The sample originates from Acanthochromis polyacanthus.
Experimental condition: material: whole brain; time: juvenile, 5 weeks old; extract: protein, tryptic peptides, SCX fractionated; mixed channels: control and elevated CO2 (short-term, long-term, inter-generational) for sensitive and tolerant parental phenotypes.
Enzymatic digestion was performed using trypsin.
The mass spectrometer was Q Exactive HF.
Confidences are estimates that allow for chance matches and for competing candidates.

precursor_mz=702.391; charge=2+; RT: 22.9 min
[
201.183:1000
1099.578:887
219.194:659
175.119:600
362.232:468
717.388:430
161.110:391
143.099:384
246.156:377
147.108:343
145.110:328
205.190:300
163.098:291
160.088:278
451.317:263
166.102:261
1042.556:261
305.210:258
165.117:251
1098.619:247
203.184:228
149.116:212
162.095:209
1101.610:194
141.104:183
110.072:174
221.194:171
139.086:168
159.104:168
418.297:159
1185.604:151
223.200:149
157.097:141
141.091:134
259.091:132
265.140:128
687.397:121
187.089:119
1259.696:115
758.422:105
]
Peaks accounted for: y1 = 175.119, y2 = 246.156, y7 = 717.388, y10 = 1042.556, b1 = 362.232, b4 = 687.397, intact tag = 305.210
Matches:
1) [+304.2054]-GPIDAITGEAR	99%
Chemical formula: C53[13C]7H102N17[15N]O20
Calculated mass: 1402.7723 Da
Bond coverage: 4 of 10
Order taken from the database: P2-D4, A5-E9